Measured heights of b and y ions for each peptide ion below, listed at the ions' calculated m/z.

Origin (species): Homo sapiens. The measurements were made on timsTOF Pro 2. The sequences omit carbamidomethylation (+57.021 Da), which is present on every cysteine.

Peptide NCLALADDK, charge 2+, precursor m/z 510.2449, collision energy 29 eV
262.140 22 y(2)
275.081 44 b(2)
377.167 30 y(3)
388.165 32 b(3)
448.204 36 y(4)
459.202 27 b(4)
561.288 100 y(5)
632.325 82 y(6)
745.409 64 y(7)
905.440 22 y(8)

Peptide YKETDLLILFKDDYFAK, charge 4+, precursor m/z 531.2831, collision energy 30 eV
292.166 57 b(2)
421.208 24 b(3)
443.719 46 y(7)^2+
517.253 23 y(8)^2+
522.256 24 b(4)
528.282 35 y(4)
573.795 74 y(9)^2+
630.337 100 y(10)^2+
637.283 68 b(5)
643.309 41 y(5)
686.879 21 y(11)^2+
750.367 32 b(6)
758.336 86 y(6)
863.451 33 b(7)
886.430 79 y(7)
976.535 25 b(8)
1033.499 63 y(8)
1146.583 23 y(9)

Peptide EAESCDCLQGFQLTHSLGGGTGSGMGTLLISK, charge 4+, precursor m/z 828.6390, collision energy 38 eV
234.145 31 y(2)
330.130 13 b(3)
347.229 47 y(3)
366.237 7 y(7)^2+
417.162 17 b(4)
431.757 19 y(8)^2+
460.268 4 y(9)^2+
460.313 16 y(4)
503.784 11 y(10)^2+
532.294 19 y(11)^2+
573.397 17 y(5)
577.192 4 b(5)
582.818 21 y(12)^2+
611.329 9 y(13)^2+
639.840 10 y(14)^2+
674.445 17 y(6)
692.219 12 b(6)
724.893 16 y(16)^2+
731.466 100 y(7)
836.938 10 y(18)^2+
852.250 35 b(7)
862.507 35 y(8)
887.462 10 y(19)^2+
888.869 10 b(15)^2+
919.528 6 y(9)
932.385 9 b(16)^2+
944.004 10 y(20)^2+
965.334 6 b(8)
988.927 10 b(17)^2+
1006.560 15 y(10)
1008.033 2 y(21)^2+
1017.438 10 b(18)^2+
1045.949 13 b(19)^2+
1063.582 17 y(11)
1074.460 9 b(20)^2+
1081.567 10 y(22)^2+
1093.392 7 b(9)
1110.078 23 y(23)^2+
1124.984 13 b(21)^2+
1150.414 8 b(10)
1153.494 8 b(22)^2+
1164.629 2 y(12)
1174.107 9 y(24)^2+
1197.010 19 b(23)^2+
1221.651 6 y(13)
1225.521 12 b(24)^2+
1278.672 4 y(14)
1291.041 11 b(25)^2+
1297.482 6 b(11)
1319.552 9 b(26)^2+
1335.694 5 y(15)
1370.076 10 b(27)^2+
1425.541 6 b(12)
1639.673 2 b(14)

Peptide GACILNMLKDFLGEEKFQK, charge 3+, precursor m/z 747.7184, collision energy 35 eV
289.096 65 b(3)
402.181 37 b(4)
422.240 25 y(3)
433.224 62 y(7)^2+
563.301 39 y(9)^2+
620.814 100 y(10)^2+
679.377 62 y(5)
688.857 58 b(12)^2+
741.404 41 y(12)^2+
863.945 60 y(14)^2+
865.441 28 y(7)
873.432 46 b(8)
920.487 17 y(15)^2+
977.029 52 y(16)^2+
978.525 58 y(8)
1057.045 68 y(17)^2+
1263.622 6 b(11)

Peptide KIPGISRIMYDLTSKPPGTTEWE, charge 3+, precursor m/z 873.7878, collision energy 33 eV
242.186 75 b(2)
637.850 75 b(11)^2+
788.432 98 b(14)^2+
916.405 51 y(8)
1131.532 17 y(10)
1143.612 68 b(21)^2+
1189.589 100 y(21)^2+
1246.130 69 y(22)^2+

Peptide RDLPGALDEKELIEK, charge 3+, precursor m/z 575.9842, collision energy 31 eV
272.135 45 b(2)
305.669 63 b(6)^2+
362.211 40 b(7)^2+
380.234 45 y(6)^2+
385.219 22 b(3)
389.239 43 y(3)
444.755 50 y(7)^2+
484.246 26 b(9)^2+
502.269 34 y(8)^2+
502.324 40 y(4)
539.294 90 b(5)
548.293 31 b(10)^2+
558.811 69 y(9)^2+
610.331 100 b(6)
612.815 44 b(11)^2+
622.840 28 y(11)^2+
631.366 44 y(5)
669.357 87 b(12)^2+
671.367 54 y(12)^2+
723.415 55 b(7)
725.899 38 b(13)^2+
727.909 43 y(13)^2+
759.461 31 y(6)
785.422 18 y(14)^2+
790.420 31 b(14)^2+
838.442 41 b(8)
888.504 21 y(7)
967.484 57 b(9)
1003.531 60 y(8)
1116.615 15 y(9)
1224.622 15 b(11)
1244.673 19 y(11)
1337.706 17 b(12)

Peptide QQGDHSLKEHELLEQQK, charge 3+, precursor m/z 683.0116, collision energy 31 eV
512.775 45 y(8)^2+
645.357 28 y(5)
758.441 40 y(6)
809.931 64 y(13)^2+
895.955 100 y(15)^2+
959.984 57 y(16)^2+

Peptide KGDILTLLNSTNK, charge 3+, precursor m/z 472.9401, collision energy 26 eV
301.151 76 b(3)
362.203 81 y(3)
414.235 40 b(4)
449.235 84 y(4)
527.319 57 b(5)
563.278 100 y(5)
628.366 85 b(6)
676.362 66 y(6)
741.451 100 b(7)
789.446 50 y(7)
890.494 88 y(8)

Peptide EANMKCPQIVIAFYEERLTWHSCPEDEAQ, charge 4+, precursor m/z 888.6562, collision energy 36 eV
218.114 6 y(2)
347.156 38 y(3)
446.170 51 b(4)
480.207 40 b(8)^2+
536.749 58 b(9)^2+
574.265 45 b(5)
586.284 50 b(10)^2+
642.826 47 b(11)^2+
678.344 45 b(12)^2+
688.278 62 y(6)
734.296 38 b(6)
751.878 43 b(13)^2+
848.309 33 y(7)
879.381 59 y(14)^2+
959.407 42 b(8)
1025.434 26 y(16)^2+
1072.491 49 b(9)
1097.045 37 b(18)^2+
1098.968 41 y(17)^2+
1134.487 44 y(18)^2+
1191.029 31 y(19)^2+
1240.563 36 y(20)^2+
1240.609 58 b(20)^2+
1258.479 37 y(10)
1284.644 27 b(11)
1297.105 48 y(21)^2+
1309.138 100 b(21)^2+